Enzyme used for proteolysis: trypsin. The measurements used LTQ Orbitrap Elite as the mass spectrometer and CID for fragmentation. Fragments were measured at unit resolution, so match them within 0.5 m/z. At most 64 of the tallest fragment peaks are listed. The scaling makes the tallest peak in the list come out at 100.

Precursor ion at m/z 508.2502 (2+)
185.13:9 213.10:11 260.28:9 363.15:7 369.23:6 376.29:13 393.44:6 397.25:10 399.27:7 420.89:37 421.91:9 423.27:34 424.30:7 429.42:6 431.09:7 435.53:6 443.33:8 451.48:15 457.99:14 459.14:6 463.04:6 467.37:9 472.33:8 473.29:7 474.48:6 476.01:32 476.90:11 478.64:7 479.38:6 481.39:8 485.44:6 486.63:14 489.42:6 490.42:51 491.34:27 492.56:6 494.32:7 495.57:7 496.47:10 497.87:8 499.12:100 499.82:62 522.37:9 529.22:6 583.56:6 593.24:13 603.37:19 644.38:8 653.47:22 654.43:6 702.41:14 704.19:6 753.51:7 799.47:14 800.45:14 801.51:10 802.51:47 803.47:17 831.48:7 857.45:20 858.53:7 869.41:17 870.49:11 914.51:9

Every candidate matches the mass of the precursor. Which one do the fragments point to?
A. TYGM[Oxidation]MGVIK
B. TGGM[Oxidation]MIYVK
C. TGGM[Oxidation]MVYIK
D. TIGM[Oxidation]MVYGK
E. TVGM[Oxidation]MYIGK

C: TGGM[Oxidation]MVYIK. The matched b and y ions number 5 for A, 10 for B, 13 for C, 4 for D and 3 for E.

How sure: 0.98
Peak labels:
  260.28 y2
  363.15 b4
  423.27 y3
  424.30 y3 13C
  429.42 y7++
  457.99 y8++
  494.32 b5
  499.12 precursor-H2O++
  522.37 y4
  593.24 b6
  653.47 y5
  654.43 y5 13C
  800.45 y6
  857.45 y7
  858.53 y7 13C
  869.41 b8
  870.49 b8 13C
  914.51 y8